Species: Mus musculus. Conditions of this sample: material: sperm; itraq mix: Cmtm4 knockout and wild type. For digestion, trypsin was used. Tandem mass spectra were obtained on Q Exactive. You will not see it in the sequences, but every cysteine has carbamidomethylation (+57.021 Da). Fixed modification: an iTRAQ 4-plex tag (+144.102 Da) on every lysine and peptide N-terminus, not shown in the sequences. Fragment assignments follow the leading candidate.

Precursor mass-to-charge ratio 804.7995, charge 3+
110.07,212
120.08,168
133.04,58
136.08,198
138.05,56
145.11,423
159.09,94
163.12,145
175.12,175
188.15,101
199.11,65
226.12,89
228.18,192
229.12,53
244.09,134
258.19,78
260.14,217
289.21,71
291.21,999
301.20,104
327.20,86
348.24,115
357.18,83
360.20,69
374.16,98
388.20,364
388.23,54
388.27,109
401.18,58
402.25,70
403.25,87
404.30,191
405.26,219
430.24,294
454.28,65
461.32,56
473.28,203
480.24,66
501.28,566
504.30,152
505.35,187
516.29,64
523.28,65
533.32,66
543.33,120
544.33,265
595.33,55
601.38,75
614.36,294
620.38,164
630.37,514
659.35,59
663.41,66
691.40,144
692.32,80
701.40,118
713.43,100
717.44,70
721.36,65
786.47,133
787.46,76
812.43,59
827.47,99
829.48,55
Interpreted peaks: y1 = 291.21 | y2 = 405.26 | y3 = 533.32 | y4 = 630.37 | y5 = 701.40 | b1 = 260.14 | b2 = 388.20 | b3 = 501.28 | b4 = 614.36 | b5 = 713.43 | b6 = 827.47 | y2-NH3 = 388.23 | y3-NH3 = 516.29 | y6-NH3 = 812.43 | a2 = 360.20 | a3 = 473.28 | PQ internal = 226.12 | IVN internal = 327.20 | KE internal = 402.25 | KEEQ internal = 659.35 | cleaved tag = 145.11
Candidate: DQLIVNLLKEEQAPQNK - confident, 99%
Mods: only the fixed ones | Share of listed intensity explained: 49% | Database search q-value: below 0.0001 | Observed mass: 2411.377 Da | Order not shown by the fragments: L7-Q12